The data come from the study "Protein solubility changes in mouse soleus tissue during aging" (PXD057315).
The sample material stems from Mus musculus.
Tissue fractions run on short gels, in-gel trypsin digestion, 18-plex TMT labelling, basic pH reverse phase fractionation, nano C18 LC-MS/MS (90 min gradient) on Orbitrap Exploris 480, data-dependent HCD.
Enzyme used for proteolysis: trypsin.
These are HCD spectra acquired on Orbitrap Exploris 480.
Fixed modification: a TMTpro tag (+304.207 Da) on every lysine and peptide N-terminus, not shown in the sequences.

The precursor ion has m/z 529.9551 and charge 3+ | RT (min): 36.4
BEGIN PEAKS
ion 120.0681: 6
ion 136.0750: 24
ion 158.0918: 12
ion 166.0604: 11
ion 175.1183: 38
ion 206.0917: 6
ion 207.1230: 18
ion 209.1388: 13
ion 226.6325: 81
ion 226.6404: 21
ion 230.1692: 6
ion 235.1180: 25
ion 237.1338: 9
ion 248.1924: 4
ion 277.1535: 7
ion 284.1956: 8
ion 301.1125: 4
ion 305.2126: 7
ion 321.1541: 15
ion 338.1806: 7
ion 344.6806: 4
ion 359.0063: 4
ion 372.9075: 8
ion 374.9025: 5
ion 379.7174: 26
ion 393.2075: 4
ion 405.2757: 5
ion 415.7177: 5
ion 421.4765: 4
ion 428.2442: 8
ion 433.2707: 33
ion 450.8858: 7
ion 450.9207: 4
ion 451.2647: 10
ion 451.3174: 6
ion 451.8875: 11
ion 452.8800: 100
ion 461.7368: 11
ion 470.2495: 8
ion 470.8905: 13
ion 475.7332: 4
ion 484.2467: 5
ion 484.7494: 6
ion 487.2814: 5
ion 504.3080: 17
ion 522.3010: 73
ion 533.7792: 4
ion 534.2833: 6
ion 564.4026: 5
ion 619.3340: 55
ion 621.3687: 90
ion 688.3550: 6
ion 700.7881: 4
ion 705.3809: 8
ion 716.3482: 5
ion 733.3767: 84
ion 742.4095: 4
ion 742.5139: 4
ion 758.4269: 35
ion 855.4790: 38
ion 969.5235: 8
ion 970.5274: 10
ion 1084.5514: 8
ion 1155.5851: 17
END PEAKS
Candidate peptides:
  QADNPHVALYR: confident
Modified residues: only the fixed ones
Molecular formula: C64[13C]7H111N19[15N]2O20
Calculated monoisotopic mass: 1586.8490 Da
Precursor error: -3.5 ppm
Bond coverage: 10 of 10
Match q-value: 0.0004
Source protein: Hypoxia up-regulated protein 1 (Hyou1, Q9JKR6)
Order not shown by the fragments: none
Peak annotations: 136.0750 (imm. Y), 158.0918 (y1-NH3), 175.1183 (y1), 207.1230 (PH-CO internal), 209.1388 (HV-CO internal), 235.1180 (PH internal), 237.1338 (HV internal), 277.1535 (LY internal), 284.1956 (VAL internal), 301.1125 (ADN internal), 305.2126 (cleaved tag), 321.1541 (y2-NH3), 338.1806 (y2), 379.7174 (y6²⁺), 405.2757 (a1), 428.2442 (y7²⁺), 433.2707 (b1), 451.2647 (y3), 475.7332 (b6-NH3²⁺), 484.2467 (b6²⁺), 484.7494 (b6²⁺ iso1), 487.2814 (b2-NH3), 504.3080 (b2), 522.3010 (y4), 533.7792 (b7²⁺), 619.3340 (b3), 621.3687 (y5), 705.3809 (a4), 716.3482 (b4-NH3), 733.3767 (b4), 758.4269 (y6), 855.4790 (y7), 969.5235 (y8), 970.5274 (y8 iso1), 1084.5514 (y9), 1155.5851 (y10)